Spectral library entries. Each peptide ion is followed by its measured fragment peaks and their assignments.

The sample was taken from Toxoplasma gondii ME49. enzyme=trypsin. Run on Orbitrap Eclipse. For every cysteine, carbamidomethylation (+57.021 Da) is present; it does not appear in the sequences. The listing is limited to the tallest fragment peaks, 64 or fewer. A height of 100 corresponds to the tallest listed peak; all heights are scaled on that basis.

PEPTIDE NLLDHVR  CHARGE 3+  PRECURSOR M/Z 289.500
84.080 (int. 20);
85.039 (int. 3);
86.096 (int. 100) "imm L/I";
87.055 (int. 4) "a1";
88.039 (int. 4) "imm D";
90.237 (int. 3);
101.107 (int. 5);
110.023 (int. 7);
110.071 (int. 26) "imm H";
112.086 (int. 4) "imm R-NH3";
113.071 (int. 4);
113.107 (int. 11);
115.086 (int. 6);
116.071 (int. 5);
120.081 (int. 36);
129.102 (int. 18);
130.065 (int. 8);
130.086 (int. 10);
132.080 (int. 10);
141.102 (int. 11);
144.080 (int. 5);
147.113 (int. 17);
155.118 (int. 6);
157.133 (int. 5);
158.092 (int. 11) "y1-NH3";
159.092 (int. 12);
161.074 (int. 3);
166.086 (int. 6);
170.060 (int. 18);
175.119 (int. 39) "y1";
181.496 (int. 6);
183.113 (int. 3);
191.118 (int. 5);
200.140 (int. 3) "a2";
206.127 (int. 23) "y3++";
209.141 (int. 3) "internal-HV-CO";
225.098 (int. 4) "internal-DH-CO";
226.156 (int. 4);
228.161 (int. 4);
231.128 (int. 6);
237.135 (int. 4) "internal-HV";
244.165 (int. 30);
246.124 (int. 7);
253.094 (int. 8) "internal-DH";
254.167 (int. 3);
254.635 (int. 7) "y4-H2O++";
263.640 (int. 15) "y4++";
272.138 (int. 3);
272.178 (int. 4);
274.188 (int. 22) "y2";
320.183 (int. 4) "y5++";
393.238 (int. 3) "y3-H2O";
411.247 (int. 21) "y3";
508.264 (int. 4) "y4-H2O";
512.530 (int. 3);
526.274 (int. 17) "y4"
Match confidence: 99%

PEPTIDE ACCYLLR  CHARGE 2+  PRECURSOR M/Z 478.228
84.044 (int. 6);
84.080 (int. 9);
86.096 (int. 34) "imm L/I";
89.071 (int. 24);
101.071 (int. 4);
102.055 (int. 3);
110.071 (int. 12);
113.071 (int. 3);
115.086 (int. 10);
120.080 (int. 20);
129.102 (int. 14);
130.086 (int. 4);
131.117 (int. 3);
133.042 (int. 10) "imm C(cam)";
136.075 (int. 12) "imm Y";
139.050 (int. 2);
143.117 (int. 5);
147.113 (int. 4);
148.889 (int. 3);
148.911 (int. 5);
148.920 (int. 3);
157.133 (int. 2);
158.092 (int. 3) "y1-NH3";
159.091 (int. 3);
171.113 (int. 2);
173.128 (int. 3);
175.119 (int. 24) "y1";
178.064 (int. 5);
181.499 (int. 3);
183.150 (int. 3);
191.118 (int. 3);
201.123 (int. 3);
202.083 (int. 3);
204.080 (int. 11) "a2";
213.034 (int. 2);
215.048 (int. 13);
225.123 (int. 4);
232.075 (int. 13) "b2";
242.150 (int. 11);
271.177 (int. 4) "y2-NH3";
272.174 (int. 5);
288.203 (int. 11) "y2";
296.106 (int. 5) "internal-CY-CO";
301.097 (int. 5);
313.187 (int. 4);
321.070 (int. 3) "internal-CC";
324.102 (int. 6) "internal-CY";
347.172 (int. 3);
362.695 (int. 3) "y5++";
401.288 (int. 15) "y3";
433.706 (int. 6);
437.187 (int. 7) "internal-CYL";
442.710 (int. 9) "y6++";
456.220 (int. 4);
484.134 (int. 3) "internal-CCY";
501.757 (int. 3);
564.352 (int. 32) "y4";
607.800 (int. 5);
667.313 (int. 3);
689.368 (int. 4);
690.373 (int. 4);
707.351 (int. 4) "y5-NH3";
724.382 (int. 100) "y5";
884.415 (int. 8) "y6"
Match confidence: 99%

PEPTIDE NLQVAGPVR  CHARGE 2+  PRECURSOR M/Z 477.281
84.044 (int. 19) "imm Q-NH3";
84.081 (int. 5);
86.096 (int. 44) "imm L/I";
87.055 (int. 4) "a1";
88.039 (int. 13);
101.071 (int. 26) "imm Q";
102.055 (int. 7);
110.071 (int. 10);
120.081 (int. 4);
129.102 (int. 8);
136.076 (int. 3);
141.103 (int. 4);
147.112 (int. 4);
155.081 (int. 8) "internal-GP";
155.118 (int. 10);
159.076 (int. 5);
173.092 (int. 6);
175.119 (int. 21) "y1";
182.129 (int. 5);
183.113 (int. 19);
187.071 (int. 5);
199.180 (int. 4);
200.139 (int. 81) "a2";
211.107 (int. 3) "b2-NH3";
215.139 (int. 3);
228.135 (int. 24) "b2";
233.629 (int. 4);
242.151 (int. 7) "internal-LQ";
243.134 (int. 3);
245.158 (int. 3);
272.171 (int. 5);
288.119 (int. 7);
300.157 (int. 5);
301.130 (int. 5);
322.140 (int. 5);
338.184 (int. 4) "b3-H2O";
339.166 (int. 9) "b3-NH3";
354.214 (int. 9) "y3-NH3";
354.712 (int. 15);
356.193 (int. 23) "b3";
369.200 (int. 3);
371.240 (int. 9) "y3";
400.267 (int. 4);
411.236 (int. 7) "y4-NH3";
414.733 (int. 5);
428.263 (int. 37) "y4";
455.261 (int. 3) "b4";
466.252 (int. 7);
471.275 (int. 4);
471.776 (int. 5);
482.271 (int. 5) "y5-NH3";
499.299 (int. 84) "y5";
537.289 (int. 4);
581.343 (int. 3) "y6-NH3";
586.331 (int. 15);
598.368 (int. 90) "y6";
697.368 (int. 3);
708.415 (int. 7);
709.400 (int. 20) "y7-NH3";
715.376 (int. 19);
726.426 (int. 100) "y7";
793.408 (int. 3);
828.456 (int. 8);
849.493 (int. 33)
Match confidence: 99%

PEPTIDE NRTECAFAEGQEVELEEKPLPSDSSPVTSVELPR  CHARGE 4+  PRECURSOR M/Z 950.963
120.080 (int. 9) "imm F";
129.102 (int. 11);
169.133 (int. 16) "internal-PV-CO";
186.088 (int. 7) "internal-GQ";
197.128 (int. 10) "internal-PV";
240.135 (int. 7);
272.171 (int. 15) "y2";
283.104 (int. 7);
300.120 (int. 10) "internal-PSD";
315.129 (int. 10) "internal-EGQ";
336.167 (int. 15);
337.150 (int. 7);
354.176 (int. 15);
382.173 (int. 18);
385.256 (int. 15) "y3";
490.282 (int. 7) "y9-H2O++";
499.289 (int. 30) "y9++";
514.299 (int. 21) "y4";
542.804 (int. 7) "y10++";
613.368 (int. 13) "y5";
697.296 (int. 26) "b12++";
700.402 (int. 33) "y6";
732.310 (int. 24) "b6";
735.875 (int. 10) "y14++";
801.448 (int. 81) "y7";
811.853 (int. 7);
879.379 (int. 39) "b7";
900.514 (int. 20) "y8";
923.435 (int. 10);
940.441 (int. 7);
941.447 (int. 9);
997.570 (int. 100) "y9";
1034.040 (int. 7) "y19++";
1034.524 (int. 8);
1053.506 (int. 6);
1079.462 (int. 37) "b9";
1081.480 (int. 9);
1081.801 (int. 7);
1084.598 (int. 12) "y10";
1090.568 (int. 8) "y20++";
1091.084 (int. 11);
1091.570 (int. 9);
1097.486 (int. 10);
1102.820 (int. 16);
1136.491 (int. 14) "b10";
1140.519 (int. 8);
1154.568 (int. 12);
1155.099 (int. 12) "y21++";
1155.588 (int. 23);
1166.050 (int. 19) "b20++";
1171.631 (int. 11) "y11";
1204.632 (int. 9) "y22++";
1264.543 (int. 13) "b11";
1269.641 (int. 9) "y12-NH3";
1315.612 (int. 7) "b23++";
1385.115 (int. 9);
1393.603 (int. 32);
1394.130 (int. 20) "b25-NH3++";
1402.645 (int. 10) "b25++";
1470.748 (int. 19) "y14";
1492.675 (int. 12);
1493.619 (int. 6);
1621.686 (int. 12) "b14";
1680.883 (int. 18) "y16"
Match confidence: 99%

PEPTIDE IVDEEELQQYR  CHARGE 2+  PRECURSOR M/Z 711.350
102.055 (int. 2) "imm E";
120.081 (int. 1);
129.102 (int. 1);
136.076 (int. 1) "imm Y";
175.119 (int. 10) "y1";
185.165 (int. 45) "a2";
187.108 (int. 1) "internal-VD-CO";
201.123 (int. 1);
213.160 (int. 13) "b2";
215.103 (int. 2) "internal-VD";
217.082 (int. 3) "internal-DE-CO";
222.245 (int. 1);
240.099 (int. 1);
241.082 (int. 2) "internal-EE-H2O";
242.151 (int. 1) "internal-LQ";
245.077 (int. 6) "internal-DE";
259.094 (int. 4) "internal-EE";
266.165 (int. 1);
306.511 (int. 1);
315.620 (int. 1);
321.156 (int. 1) "y2-NH3";
328.188 (int. 9) "b3";
338.183 (int. 6) "y2";
344.145 (int. 1) "internal-VDE";
353.183 (int. 2);
354.167 (int. 1);
374.120 (int. 5) "internal-DEE";
392.946 (int. 1);
424.217 (int. 2);
449.214 (int. 2) "y3-NH3";
455.187 (int. 1);
457.234 (int. 2) "b4";
466.242 (int. 9) "y3";
473.189 (int. 2) "internal-VDEE";
503.164 (int. 5) "internal-DEEE";
577.275 (int. 3) "y4-NH3";
594.302 (int. 16) "y4";
616.249 (int. 2);
707.386 (int. 19) "y5";
715.322 (int. 2) "b6";
744.307 (int. 1);
818.410 (int. 2);
836.429 (int. 24) "y6";
947.462 (int. 4) "y7-H2O";
965.265 (int. 2);
965.471 (int. 22) "y7";
973.973 (int. 2);
974.456 (int. 1);
980.476 (int. 1);
1076.493 (int. 4);
1094.514 (int. 27) "y8";
1191.524 (int. 5) "y9-H2O";
1192.513 (int. 6) "y9-NH3";
1209.540 (int. 100) "y9";
1219.539 (int. 1);
1308.609 (int. 16) "y10"
Match confidence: 99%